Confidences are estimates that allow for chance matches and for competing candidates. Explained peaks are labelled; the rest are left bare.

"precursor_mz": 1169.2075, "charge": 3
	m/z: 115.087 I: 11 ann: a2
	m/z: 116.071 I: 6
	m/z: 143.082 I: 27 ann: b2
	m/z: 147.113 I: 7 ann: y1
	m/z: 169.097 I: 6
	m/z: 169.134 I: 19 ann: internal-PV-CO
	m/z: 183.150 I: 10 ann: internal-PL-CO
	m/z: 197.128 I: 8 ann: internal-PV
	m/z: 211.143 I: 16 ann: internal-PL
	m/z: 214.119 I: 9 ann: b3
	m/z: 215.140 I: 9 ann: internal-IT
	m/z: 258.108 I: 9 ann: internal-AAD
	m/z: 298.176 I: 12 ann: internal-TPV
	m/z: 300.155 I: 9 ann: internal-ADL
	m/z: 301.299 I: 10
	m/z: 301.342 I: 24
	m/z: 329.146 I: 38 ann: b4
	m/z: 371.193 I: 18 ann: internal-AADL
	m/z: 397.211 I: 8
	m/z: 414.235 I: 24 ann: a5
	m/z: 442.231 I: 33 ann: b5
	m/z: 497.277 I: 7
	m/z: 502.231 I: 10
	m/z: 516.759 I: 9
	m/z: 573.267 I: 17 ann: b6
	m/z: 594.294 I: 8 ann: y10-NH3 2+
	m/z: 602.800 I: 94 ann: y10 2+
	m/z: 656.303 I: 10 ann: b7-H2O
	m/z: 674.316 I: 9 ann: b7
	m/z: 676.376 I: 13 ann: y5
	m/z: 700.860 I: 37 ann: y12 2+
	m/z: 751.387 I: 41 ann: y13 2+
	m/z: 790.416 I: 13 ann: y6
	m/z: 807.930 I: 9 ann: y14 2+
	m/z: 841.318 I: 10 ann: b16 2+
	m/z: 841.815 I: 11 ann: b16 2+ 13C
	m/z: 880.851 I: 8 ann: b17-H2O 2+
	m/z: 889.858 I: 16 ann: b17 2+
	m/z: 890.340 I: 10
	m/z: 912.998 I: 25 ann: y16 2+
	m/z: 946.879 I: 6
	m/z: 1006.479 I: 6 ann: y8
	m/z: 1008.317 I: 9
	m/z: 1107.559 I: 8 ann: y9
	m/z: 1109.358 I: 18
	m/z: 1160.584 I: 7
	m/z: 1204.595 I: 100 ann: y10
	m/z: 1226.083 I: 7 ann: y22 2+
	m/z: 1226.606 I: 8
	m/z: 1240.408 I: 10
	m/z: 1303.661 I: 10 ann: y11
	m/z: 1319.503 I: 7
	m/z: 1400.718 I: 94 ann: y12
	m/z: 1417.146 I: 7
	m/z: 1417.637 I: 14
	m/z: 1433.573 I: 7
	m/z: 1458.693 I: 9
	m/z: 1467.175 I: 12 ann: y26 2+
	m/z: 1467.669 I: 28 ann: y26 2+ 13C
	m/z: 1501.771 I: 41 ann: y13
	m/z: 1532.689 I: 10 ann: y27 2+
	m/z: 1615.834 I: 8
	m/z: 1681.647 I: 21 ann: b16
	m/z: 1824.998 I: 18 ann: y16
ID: AAADLMTYCDAHACEDPLITPVPTSENPFREK, secure, 99%
PTMs: none
Formula: C151H233N39O51S3
Calculated monoisotopic mass: 3504.6000 Da
Error: +0.2 ppm
Backbone bonds with an ion: 19 of 31

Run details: Species of origin: Mus musculus. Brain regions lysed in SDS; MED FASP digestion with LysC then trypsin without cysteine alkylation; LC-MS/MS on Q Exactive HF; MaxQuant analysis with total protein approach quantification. The sample: strain: C57BL/10J; extract: SDS lysate, MED FASP LysC and trypsin digest. The enzyme used for digestion was trypsin. MS instrument: Q Exactive HF | fragmentation: HCD.